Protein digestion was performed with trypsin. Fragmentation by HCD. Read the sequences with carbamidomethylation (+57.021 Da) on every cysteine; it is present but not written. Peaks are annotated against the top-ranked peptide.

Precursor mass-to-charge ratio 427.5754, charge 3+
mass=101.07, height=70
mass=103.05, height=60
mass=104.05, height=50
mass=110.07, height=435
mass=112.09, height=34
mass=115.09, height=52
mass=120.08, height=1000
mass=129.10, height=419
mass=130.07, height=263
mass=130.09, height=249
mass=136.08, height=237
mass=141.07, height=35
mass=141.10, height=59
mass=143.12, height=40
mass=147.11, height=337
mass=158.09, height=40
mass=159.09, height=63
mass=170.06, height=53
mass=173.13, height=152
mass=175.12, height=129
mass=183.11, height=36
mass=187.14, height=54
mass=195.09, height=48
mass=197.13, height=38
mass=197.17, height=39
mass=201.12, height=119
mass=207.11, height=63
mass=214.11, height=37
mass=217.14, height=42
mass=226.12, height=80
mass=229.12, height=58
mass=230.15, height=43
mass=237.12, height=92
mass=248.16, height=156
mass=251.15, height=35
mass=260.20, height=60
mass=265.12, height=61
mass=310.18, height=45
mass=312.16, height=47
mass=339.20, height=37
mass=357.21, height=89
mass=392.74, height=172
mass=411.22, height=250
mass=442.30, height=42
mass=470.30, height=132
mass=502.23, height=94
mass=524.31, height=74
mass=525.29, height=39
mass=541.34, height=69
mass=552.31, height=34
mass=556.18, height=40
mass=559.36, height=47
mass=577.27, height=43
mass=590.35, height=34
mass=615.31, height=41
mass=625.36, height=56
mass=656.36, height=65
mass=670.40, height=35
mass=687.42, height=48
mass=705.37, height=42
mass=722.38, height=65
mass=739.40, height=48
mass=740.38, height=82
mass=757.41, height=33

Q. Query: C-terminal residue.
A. Lysine, symbol K.

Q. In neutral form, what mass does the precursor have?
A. The m/z less the proton mass (1.00728), all multiplied by 3, is 1279.704 Da.

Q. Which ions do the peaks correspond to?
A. y1-H2O+ 129.10; y1+ 147.11; y3+ 411.22; y1-NH3+ 130.09; imm(Y) 136.08; y2+ 248.16; b4+ 470.30; b3+ 357.21; y6+ 740.38; y4+ 524.31; b5+ 541.34; y6-H2O+ 722.38; b6+ 656.36; y5+ 625.36; b7-H2O+ 739.40; y2-H2O+ 230.15; a4+ 442.30; b3-H2O+ 339.20; b7+ 757.41

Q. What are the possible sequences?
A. KLDLADTLYTK
Match probability: 99%

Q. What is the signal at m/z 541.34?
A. The identity of the m/z 541.34 peak is b5+: the first 5 residues (KLDLA), charge 1+.